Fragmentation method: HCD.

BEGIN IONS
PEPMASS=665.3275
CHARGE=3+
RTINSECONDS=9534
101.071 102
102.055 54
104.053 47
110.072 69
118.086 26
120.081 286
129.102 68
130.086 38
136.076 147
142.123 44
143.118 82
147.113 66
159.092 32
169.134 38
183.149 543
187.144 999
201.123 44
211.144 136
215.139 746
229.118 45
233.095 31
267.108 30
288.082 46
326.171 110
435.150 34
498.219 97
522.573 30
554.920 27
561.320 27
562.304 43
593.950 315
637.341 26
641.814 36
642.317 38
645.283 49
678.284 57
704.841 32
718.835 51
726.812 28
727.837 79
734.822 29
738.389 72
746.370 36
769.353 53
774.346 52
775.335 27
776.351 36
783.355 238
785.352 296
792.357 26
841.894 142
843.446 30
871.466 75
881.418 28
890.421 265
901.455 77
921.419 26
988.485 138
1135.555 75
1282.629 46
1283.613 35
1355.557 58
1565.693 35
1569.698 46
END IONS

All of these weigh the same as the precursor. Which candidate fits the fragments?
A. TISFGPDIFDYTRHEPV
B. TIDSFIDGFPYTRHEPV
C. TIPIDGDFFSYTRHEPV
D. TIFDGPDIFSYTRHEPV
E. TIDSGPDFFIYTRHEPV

The answer is C. For the b and y ions, the match counts are 6 for A, 6 for B, 14 for C, 8 for D and 6 for E.

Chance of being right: 0.99
What each peak is: imm. E at 102.055, imm. H at 110.072, y1 at 118.086, imm. F at 120.081, imm. Y at 136.076, int(IP-CO) at 183.149, a2 at 187.144, int(ID-CO) at 201.123, int(IP) at 211.144, b2 at 215.139, int(ID) at 229.118, int(HE) at 267.108, int(DGD) at 288.082, y3-H2O at 326.171, int(DGDF) at 435.150, int(PIDGD) at 498.219, y15+++ at 593.950, y5 at 637.341, y10++ at 641.814, y10++ M+1 at 642.317, y12-H2O++ at 718.835, y12++ at 727.837, y6 at 738.389, y13-H2O++ at 776.351, y13++ at 785.352, y14++ at 841.894, b15-H2O++ at 881.418, b15++ at 890.421, y7 at 901.455, y8 at 988.485, y9 at 1135.555, y10 at 1282.629, y13 at 1569.698